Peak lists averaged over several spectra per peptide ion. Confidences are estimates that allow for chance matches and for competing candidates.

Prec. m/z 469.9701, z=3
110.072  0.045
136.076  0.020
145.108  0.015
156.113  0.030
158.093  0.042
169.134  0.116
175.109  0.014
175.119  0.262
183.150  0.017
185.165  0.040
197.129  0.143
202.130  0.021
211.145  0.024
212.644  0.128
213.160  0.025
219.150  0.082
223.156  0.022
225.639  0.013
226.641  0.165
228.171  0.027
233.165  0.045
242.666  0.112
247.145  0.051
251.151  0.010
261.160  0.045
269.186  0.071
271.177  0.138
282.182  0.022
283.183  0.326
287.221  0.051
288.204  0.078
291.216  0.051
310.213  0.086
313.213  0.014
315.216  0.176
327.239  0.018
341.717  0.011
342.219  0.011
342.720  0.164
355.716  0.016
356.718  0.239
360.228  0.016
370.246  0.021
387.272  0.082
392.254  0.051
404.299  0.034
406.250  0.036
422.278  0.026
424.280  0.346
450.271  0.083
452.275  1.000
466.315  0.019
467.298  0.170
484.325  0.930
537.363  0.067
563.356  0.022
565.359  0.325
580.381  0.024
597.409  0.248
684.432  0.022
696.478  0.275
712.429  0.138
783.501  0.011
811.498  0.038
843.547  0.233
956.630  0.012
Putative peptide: (+144.10)-GLHIFVIPVLR, probability 99%
Elemental formula: C66[13C]3H114N17[15N]O13
Matched intensity: 89%
Bonds covered: 10 of 10
Assigned peaks: y1 (175.119), y2 (288.204), y3 (387.272), y4 (484.325), y4++ (242.666), y5 (597.409), y6 (696.478), y7 (843.547), y7++ (422.278), y8 (956.630), b1 (202.130), b2 (315.216), b3 (452.275), b3++ (226.641), b4 (565.359), b4++ (283.183), b5 (712.429), b5++ (356.718), b6 (811.498), b6++ (406.250), y1-NH3 (158.093), y2-NH3 (271.177), y3-NH3 (370.246), y4-H2O (466.315), y4-NH3 (467.298), y5-NH3 (580.381), a2 (287.221), a3 (424.280), a4 (537.363), a5 (684.432), a6 (783.501), internal PV-CO (169.134), internal IP-CO (183.150), internal VI-CO (185.165), internal PV (197.129), internal IP (211.145), internal VI (213.160), internal FV-CO (219.150), internal LH-CO (223.156), internal IF-CO (233.165), internal FV (247.145), internal LH (251.151), internal IF (261.160), internal VIP (310.213), internal IFV (360.228), imm H (110.072), tag ion (145.108)

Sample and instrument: Source organism: Plasmodium falciparum. Peptide fragmentation: HCD.